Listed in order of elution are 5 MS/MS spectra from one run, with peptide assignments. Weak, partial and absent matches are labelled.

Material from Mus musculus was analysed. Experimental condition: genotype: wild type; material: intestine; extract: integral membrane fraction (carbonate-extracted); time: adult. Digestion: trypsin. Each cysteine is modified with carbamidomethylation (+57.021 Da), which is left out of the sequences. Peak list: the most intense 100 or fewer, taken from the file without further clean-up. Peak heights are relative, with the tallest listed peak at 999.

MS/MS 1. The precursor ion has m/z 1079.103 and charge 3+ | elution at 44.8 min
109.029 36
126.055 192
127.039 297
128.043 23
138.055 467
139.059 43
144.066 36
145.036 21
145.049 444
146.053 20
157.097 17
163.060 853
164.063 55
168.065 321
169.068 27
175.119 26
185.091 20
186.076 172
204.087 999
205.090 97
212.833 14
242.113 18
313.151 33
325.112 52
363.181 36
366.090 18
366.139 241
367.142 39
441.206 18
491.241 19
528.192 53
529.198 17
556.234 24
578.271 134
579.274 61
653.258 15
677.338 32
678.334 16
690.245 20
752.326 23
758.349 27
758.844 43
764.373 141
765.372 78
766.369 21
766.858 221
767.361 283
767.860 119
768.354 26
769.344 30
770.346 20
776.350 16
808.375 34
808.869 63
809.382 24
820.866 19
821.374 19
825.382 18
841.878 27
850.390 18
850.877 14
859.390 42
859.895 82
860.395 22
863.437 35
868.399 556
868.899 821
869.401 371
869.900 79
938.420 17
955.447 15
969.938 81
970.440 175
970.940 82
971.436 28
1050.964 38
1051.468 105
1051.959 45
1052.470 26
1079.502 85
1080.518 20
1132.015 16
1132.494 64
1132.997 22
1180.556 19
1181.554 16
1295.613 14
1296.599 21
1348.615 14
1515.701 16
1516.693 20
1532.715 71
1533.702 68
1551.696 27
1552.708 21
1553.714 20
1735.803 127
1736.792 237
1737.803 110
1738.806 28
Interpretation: SPGAQDN(HexNAc2Hex8)VSVSQGMR
Assignment confidence: probable
Close rivals: none found
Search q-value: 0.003; Precursor neutral mass: 3234.287 Da; Order taken from the database: S1-P2, G13-M14
Peak assignments: 175.119 = y1; 363.181 = y3; 491.241 = y4; 578.271 = y5; 677.338 = y6; 764.373 = y7; 863.437 = y8; 1348.615 = y13; 185.091 = b2; 242.113 = b3; 313.151 = b4; 441.206 = b5; 556.234 = b6; 769.344 = b8; 955.447 = b10; 653.258 = b7-NH3; 752.326 = b8-NH3; 938.420 = b10-NH3; 157.097 = a2; 138.055 = ox HexNAc fragment; 144.066 = ox HexNAc fragment; 168.065 = ox HexNAc-2H2O; 186.076 = ox HexNAc-H2O; 204.087 = ox HexNAc; 366.139 = ox HexHexNAc; 528.192 = ox Hex2HexNAc; 766.858 = Y0++; 868.399 = Y1++; 969.938 = Y2++; 1050.964 = Y3++; 1532.715 = Y0; 1735.803 = Y1; 139.059 = ox HexNAc fragment 13C; 169.068 = ox HexNAc-2H2O 13C; 205.090 = ox HexNAc 13C; 367.142 = ox HexHexNAc 13C; 529.198 = ox Hex2HexNAc 13C; 579.274 = y5 13C; 765.372 = y7 13C; 766.369 = y7 13C2; 767.361 = Y0++ 13C; 767.860 = Y0++ 13C2; 770.346 = b8 13C; 868.899 = Y1++ 13C; 869.401 = Y1++ 13C2; 869.900 = Y1++ 13C3; 970.440 = Y2++ 13C; 970.940 = Y2++ 13C2; 971.436 = Y2++ 13C3; 1736.792 = Y1 13C; 1737.803 = Y1 13C2; 1738.806 = Y1 13C3

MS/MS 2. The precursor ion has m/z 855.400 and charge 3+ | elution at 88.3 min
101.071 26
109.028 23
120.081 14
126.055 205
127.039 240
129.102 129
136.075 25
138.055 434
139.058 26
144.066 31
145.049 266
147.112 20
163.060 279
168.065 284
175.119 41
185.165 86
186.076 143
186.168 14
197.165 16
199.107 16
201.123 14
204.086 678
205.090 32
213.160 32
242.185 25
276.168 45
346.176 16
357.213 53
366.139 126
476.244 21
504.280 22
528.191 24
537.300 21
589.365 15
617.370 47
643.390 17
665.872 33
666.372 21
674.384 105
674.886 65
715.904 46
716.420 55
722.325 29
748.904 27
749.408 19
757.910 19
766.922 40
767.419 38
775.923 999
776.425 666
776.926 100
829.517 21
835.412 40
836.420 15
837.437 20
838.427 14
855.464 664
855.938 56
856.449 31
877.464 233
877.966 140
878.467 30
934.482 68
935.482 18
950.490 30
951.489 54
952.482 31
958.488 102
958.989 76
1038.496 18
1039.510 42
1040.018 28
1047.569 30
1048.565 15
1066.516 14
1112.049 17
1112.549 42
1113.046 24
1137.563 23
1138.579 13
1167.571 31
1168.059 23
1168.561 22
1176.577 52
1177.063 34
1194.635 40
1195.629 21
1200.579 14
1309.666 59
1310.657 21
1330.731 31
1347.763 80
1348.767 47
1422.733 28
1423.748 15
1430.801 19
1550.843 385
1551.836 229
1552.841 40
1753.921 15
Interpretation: KLDFIVLN(HexNAc2Hex5)ETR
Assignment confidence: probable
Close rivals: none found
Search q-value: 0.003; Precursor neutral mass: 2563.178 Da; Order taken from the database: K1-L2, V6-L7, N8-E9
Peak assignments: 175.119 = y1; 276.168 = y2; 242.185 = b2; 357.213 = b3; 504.280 = b4; 617.370 = b5; 829.517 = b7; 138.055 = ox HexNAc fragment; 144.066 = ox HexNAc fragment; 168.065 = ox HexNAc-2H2O; 186.076 = ox HexNAc-H2O; 204.086 = ox HexNAc; 366.139 = ox HexHexNAc; 528.191 = ox Hex2HexNAc; 674.384 = Y0++; 775.923 = Y1++; 877.464 = Y2++; 958.488 = Y3++; 1039.510 = Y4++; 1347.763 = Y0; 1550.843 = Y1; 1753.921 = Y2; 185.165 = internal-IV-CO; 213.160 = internal-IV; 120.081 = imm(F); 139.058 = ox HexNAc fragment 13C; 186.168 = internal-IV-CO 13C; 205.090 = ox HexNAc 13C; 674.886 = Y0++ 13C; 776.425 = Y1++ 13C; 776.926 = Y1++ 13C2; 877.966 = Y2++ 13C; 878.467 = Y2++ 13C2; 958.989 = Y3++ 13C; 1040.018 = Y4++ 13C; 1348.767 = Y0 13C; 1551.836 = Y1 13C; 1552.841 = Y1 13C2

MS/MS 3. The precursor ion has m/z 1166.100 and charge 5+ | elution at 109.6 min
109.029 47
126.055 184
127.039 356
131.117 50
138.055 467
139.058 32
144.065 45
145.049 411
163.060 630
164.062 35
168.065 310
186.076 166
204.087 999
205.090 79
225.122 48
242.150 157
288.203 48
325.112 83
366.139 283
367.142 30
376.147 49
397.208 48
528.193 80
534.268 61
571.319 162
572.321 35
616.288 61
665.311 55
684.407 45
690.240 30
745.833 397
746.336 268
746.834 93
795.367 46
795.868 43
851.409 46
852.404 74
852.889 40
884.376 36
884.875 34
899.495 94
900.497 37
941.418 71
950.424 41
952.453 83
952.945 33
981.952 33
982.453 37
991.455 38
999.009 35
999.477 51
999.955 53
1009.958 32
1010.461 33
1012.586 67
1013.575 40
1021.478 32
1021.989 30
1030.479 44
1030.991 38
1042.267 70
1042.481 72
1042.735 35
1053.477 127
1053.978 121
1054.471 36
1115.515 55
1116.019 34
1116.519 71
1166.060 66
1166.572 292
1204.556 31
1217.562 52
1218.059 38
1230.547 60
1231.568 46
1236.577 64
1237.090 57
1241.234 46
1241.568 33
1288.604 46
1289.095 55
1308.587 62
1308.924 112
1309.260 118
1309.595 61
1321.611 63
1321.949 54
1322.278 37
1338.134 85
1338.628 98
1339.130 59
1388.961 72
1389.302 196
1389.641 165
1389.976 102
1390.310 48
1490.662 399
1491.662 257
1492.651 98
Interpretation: unassigned
Precursor neutral mass: 5825.464 Da

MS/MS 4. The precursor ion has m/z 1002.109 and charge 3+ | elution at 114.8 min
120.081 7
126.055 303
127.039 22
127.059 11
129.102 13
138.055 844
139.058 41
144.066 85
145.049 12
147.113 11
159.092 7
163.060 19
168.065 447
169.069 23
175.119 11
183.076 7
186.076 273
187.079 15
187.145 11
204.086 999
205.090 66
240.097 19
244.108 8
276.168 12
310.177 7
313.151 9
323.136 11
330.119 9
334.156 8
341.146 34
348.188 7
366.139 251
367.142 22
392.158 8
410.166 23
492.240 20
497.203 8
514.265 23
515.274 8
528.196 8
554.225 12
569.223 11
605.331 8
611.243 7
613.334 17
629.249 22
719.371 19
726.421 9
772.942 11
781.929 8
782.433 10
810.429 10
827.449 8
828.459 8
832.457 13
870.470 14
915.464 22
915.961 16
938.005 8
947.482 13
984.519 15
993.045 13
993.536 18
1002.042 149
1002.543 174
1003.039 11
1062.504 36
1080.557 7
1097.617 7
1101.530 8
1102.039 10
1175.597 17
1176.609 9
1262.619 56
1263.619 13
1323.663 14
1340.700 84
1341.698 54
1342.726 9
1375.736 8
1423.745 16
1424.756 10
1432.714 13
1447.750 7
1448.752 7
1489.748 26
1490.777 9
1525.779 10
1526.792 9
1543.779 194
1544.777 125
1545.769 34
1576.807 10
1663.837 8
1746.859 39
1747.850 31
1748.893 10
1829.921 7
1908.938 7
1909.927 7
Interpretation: GWLN(HexNAc5Hex4)GSLVGFYK
Assignment confidence: probable
Close rivals: none found
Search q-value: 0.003; Precursor neutral mass: 3003.305 Da; Order taken from the database: G1-L3, G5-L7, G9-Y11
Peak assignments: 147.113 = y1; 514.265 = y4; 613.334 = y5; 870.470 = y8; 984.519 = y9; 129.102 = y1-H2O; 138.055 = ox HexNAc fragment; 144.066 = ox HexNAc fragment; 168.065 = ox HexNAc-2H2O; 186.076 = ox HexNAc-H2O; 204.086 = ox HexNAc; 366.139 = ox HexHexNAc; 1340.700 = Y0; 1543.779 = Y1; 1746.859 = Y2; 139.058 = ox HexNAc fragment 13C; 169.069 = ox HexNAc-2H2O 13C; 187.079 = ox HexNAc-H2O 13C; 205.090 = ox HexNAc 13C; 367.142 = ox HexHexNAc 13C; 1341.698 = Y0 13C; 1544.777 = Y1 13C; 1545.769 = Y1 13C2; 1747.850 = Y2 13C

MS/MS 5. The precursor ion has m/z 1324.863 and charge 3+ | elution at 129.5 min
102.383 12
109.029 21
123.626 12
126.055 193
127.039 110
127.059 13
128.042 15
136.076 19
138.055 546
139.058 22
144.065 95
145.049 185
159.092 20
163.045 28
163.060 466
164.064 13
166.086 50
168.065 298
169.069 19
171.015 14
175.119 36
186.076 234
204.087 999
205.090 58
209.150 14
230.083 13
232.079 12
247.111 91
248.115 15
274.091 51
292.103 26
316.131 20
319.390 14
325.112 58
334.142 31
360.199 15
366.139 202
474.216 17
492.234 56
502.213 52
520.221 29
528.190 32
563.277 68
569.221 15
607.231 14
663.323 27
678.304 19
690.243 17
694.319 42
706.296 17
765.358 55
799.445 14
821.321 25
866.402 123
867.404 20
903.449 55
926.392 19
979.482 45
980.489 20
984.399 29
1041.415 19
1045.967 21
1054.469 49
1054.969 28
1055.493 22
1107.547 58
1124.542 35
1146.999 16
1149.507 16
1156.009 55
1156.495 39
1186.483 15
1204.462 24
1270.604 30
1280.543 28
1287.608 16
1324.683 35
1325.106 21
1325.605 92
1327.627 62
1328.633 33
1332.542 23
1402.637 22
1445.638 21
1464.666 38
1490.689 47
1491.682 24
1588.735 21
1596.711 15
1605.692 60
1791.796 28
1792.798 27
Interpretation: VM(ox)SWWDYGYQITAMANR plus an N-glycan near 1865 Da; its composition is open
Assignment confidence: probable
Close rivals: none found
Precursor neutral mass: 3971.567 Da
Peak assignments: 175.119 = y1; 360.199 = y3; 663.323 = y6; 1124.542 = y10; 1287.608 = y11; 1402.637 = y12; 1588.735 = y13; 247.111 = b2; 334.142 = b3; 520.221 = b4; 706.296 = b5; 821.321 = b6; 984.399 = b7; 1041.415 = b8; 1204.462 = b9; 1332.542 = b10; 1445.638 = b11; 474.216 = y4-NH3; 1107.547 = y10-NH3; 1270.604 = y11-NH3; 316.131 = b3-H2O; 502.213 = b4-H2O; 1186.483 = b9-H2O; 678.304 = a5; 138.055 = ox HexNAc fragment; 144.065 = ox HexNAc fragment; 168.065 = ox HexNAc-2H2O; 186.076 = ox HexNAc-H2O; 204.087 = ox HexNAc; 366.139 = ox HexHexNAc; 528.190 = ox Hex2HexNAc; 1054.469 = Y0++; 1156.009 = Y1++; 607.231 = internal-M(ox)SWW; 136.076 = imm(Y); 159.092 = imm(W); 139.058 = ox HexNAc fragment 13C; 169.069 = ox HexNAc-2H2O 13C; 205.090 = ox HexNAc 13C; 248.115 = b2 13C; 1054.969 = Y0++ 13C